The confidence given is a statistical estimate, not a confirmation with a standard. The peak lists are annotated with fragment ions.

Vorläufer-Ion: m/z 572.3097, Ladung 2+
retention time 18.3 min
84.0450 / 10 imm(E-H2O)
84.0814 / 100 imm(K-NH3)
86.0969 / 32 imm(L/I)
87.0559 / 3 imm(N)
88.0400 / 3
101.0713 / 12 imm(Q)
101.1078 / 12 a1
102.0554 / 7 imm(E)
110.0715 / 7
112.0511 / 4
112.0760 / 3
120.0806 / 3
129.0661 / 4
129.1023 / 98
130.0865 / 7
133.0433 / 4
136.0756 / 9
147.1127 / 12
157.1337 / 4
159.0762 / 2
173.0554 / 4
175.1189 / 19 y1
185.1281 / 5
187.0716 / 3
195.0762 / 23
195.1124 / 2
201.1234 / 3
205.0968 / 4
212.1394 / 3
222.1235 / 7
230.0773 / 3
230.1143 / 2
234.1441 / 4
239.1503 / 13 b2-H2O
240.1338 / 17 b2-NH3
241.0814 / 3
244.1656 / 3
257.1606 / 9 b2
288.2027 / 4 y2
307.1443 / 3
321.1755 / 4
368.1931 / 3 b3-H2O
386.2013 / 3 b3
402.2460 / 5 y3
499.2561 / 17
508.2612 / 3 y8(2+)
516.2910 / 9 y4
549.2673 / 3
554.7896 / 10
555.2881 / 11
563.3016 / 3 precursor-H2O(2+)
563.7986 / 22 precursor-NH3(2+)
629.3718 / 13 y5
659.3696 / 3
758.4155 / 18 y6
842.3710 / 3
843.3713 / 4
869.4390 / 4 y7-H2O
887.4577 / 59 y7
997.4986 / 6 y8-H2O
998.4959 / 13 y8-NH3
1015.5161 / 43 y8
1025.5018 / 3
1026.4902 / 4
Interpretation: KQEELNNIR - 0.99
Elemental formula: C47H82N16O17 | Error: +0.4 ppm | Intensity explained: 60% | Backbone bonds with an ion: 8 of 8 | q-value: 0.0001 | From protein: Uncharacterized protein (GL50803_0017249, A8BAF5) | Residues: 1065-1073 | Organism: Giardia intestinalis | Order taken from the database: none

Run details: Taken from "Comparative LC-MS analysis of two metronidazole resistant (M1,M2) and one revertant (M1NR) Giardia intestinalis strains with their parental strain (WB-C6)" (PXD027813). The sample was obtained from Giardia lamblia ATCC 50803. Conditions of this sample: material: trophozoite cells; medium: TYI-S-33; strain: WB-C6; genotype: parental, metronidazole sensitive. Proteins were digested with trypsin. MS2 spectra: HCD, acquired on Q Exactive Plus.